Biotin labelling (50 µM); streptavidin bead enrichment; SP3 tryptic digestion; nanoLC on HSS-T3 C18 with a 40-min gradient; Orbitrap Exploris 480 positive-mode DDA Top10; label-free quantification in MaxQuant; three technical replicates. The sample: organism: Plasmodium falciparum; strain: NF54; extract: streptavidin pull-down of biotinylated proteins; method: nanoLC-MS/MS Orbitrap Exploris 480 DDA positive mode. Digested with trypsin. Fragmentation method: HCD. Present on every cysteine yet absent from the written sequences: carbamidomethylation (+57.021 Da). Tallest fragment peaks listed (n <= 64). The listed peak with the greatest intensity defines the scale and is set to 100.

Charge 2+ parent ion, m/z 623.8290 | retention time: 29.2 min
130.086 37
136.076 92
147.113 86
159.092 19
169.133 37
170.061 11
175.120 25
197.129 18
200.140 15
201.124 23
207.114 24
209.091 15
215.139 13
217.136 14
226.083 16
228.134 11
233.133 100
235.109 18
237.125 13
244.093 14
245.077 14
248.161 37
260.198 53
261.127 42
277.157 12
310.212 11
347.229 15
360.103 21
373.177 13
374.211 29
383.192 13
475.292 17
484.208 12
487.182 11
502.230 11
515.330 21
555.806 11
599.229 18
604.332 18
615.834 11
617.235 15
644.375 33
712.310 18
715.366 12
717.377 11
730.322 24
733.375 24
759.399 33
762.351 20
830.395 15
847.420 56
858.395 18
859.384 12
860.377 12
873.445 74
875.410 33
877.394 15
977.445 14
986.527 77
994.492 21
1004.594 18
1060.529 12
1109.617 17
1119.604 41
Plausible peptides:
  M(+15.99)LLNDEINLR: 0.99
Modified residues: oxidation on M1; Molecular formula: C52H91N15O18S; Theoretical neutral mass: 1245.6387 Da; Error: +3.8 ppm; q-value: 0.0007; Measured neutral mass: 1245.643 Da; Residues the ladder does not order: M1-L2, I7-L9
Ions assigned: 175.120 y1 | 515.330 y4 | 644.375 y5 | 759.399 y6 | 873.445 y7 | 986.527 y8 | 261.127 b2 | 374.211 b3 | 197.129 b2-CH4SO | 310.212 b3-CH4SO | 233.133 a2
Another precursor seems to contribute: EKDEDLFFNEENITK/3 at m/z 624.30, with 147.113 y1 | 248.161 y2 | 604.332 y5 | 730.322 b6 | 733.375 y6 | 847.420 y7 | 877.394 b7